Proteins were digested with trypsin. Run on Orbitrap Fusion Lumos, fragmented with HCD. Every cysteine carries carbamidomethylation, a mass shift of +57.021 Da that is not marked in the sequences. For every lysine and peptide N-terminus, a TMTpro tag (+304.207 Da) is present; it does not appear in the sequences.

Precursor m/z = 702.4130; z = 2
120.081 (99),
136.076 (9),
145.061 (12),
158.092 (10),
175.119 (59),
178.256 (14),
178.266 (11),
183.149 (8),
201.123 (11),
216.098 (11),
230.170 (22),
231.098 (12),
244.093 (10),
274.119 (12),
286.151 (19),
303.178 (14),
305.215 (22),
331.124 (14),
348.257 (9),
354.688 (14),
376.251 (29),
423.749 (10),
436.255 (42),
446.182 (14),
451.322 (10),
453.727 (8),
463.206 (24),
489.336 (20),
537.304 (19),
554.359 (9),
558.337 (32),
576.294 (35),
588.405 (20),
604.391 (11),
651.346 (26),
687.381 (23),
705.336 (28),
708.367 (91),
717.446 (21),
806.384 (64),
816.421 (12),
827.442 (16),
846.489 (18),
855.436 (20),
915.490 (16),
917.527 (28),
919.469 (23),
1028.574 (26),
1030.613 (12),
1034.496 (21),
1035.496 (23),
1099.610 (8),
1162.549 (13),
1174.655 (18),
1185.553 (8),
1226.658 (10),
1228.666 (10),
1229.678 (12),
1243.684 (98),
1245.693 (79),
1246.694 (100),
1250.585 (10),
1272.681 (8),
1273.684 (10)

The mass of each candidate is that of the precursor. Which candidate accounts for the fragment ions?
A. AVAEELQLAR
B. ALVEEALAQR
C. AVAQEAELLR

ALVEEALAQR (B). Compare the matched b and y ions: 4 for A, 14 for B and 3 for C.

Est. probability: 99%
Peak assignments: {"y1": 175.119, "y2": 303.178, "y5": 558.337, "y6": 687.381, "y7": 816.421, "y8": 915.490, "y9": 1028.574, "b1": 376.251, "b2": 489.336, "b3": 588.405, "b4": 717.446, "b5": 846.489, "b6": 917.527, "b7": 1030.613, "y1-NH3": 158.092, "y2-NH3": 286.151, "a1": 348.257, "intact tag": 305.215}
Looks chimeric with: MTNGFSGADLTEICQR/3 at m/z 702.01, with y3 463.206, b2 537.304, y4 576.294, b3 651.346, y5 705.336, b4 708.367, y6 806.384, b5 855.436, y7 919.469, y8 1034.496, y10 1162.549, b9 1185.553